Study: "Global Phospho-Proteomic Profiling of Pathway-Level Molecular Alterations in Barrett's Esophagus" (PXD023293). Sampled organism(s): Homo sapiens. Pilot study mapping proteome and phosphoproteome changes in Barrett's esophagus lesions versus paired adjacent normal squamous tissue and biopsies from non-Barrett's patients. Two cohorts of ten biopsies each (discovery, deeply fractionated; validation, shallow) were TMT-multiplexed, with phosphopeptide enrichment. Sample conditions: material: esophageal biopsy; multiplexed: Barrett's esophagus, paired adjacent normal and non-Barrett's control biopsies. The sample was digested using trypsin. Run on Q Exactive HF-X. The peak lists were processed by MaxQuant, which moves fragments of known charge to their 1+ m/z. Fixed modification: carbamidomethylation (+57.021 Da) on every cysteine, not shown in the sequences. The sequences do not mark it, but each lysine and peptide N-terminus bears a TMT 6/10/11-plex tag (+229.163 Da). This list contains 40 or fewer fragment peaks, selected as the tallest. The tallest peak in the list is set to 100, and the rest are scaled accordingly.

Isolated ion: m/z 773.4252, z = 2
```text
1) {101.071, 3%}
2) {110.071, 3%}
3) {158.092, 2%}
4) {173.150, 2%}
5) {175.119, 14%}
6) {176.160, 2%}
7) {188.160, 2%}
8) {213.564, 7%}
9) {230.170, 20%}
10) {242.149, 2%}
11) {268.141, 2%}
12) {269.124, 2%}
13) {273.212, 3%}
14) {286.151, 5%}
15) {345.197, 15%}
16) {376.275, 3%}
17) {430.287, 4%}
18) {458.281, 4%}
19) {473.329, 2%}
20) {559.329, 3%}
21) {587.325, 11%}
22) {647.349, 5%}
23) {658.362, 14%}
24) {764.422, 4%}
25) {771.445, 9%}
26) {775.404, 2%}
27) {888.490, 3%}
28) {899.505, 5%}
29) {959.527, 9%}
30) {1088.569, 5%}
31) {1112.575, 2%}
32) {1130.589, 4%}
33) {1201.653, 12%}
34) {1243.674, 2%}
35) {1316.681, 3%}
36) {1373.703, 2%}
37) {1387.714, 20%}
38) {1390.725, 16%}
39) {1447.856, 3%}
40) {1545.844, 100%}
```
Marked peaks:
precursor+: 1545.844
whole tag: 230.170
b1+: 345.197
y1+: 175.119
b4+: 658.362
y11+: 1201.653
b3+: 587.325
y9+: 959.527
b5+: 771.445
y10+: 1088.569
b6+: 899.505
y2-NH3+: 286.151
y6+: 647.349
precursor-H2O++: 764.422
b2+: 458.281
b9+: 1130.589
a2+: 430.287
immonium Q: 101.071
y8+: 888.490
a3+: 559.329
y7+: 775.404
int. LQ: 242.149
y1-NH3+: 158.092
b9-H2O+: 1112.575
b10+: 1243.674
Assignment: DLEALQSSGLQR, probability 99%
PTMs: only the fixed ones; Elemental formula: C62[13C]4H113N18[15N]O23; Precursor mass error: -0.2 ppm; Bond coverage: 9 of 11; Protein match: Prominin-2 (PROM2, Q8N271); Neutral mass: 1544.836 Da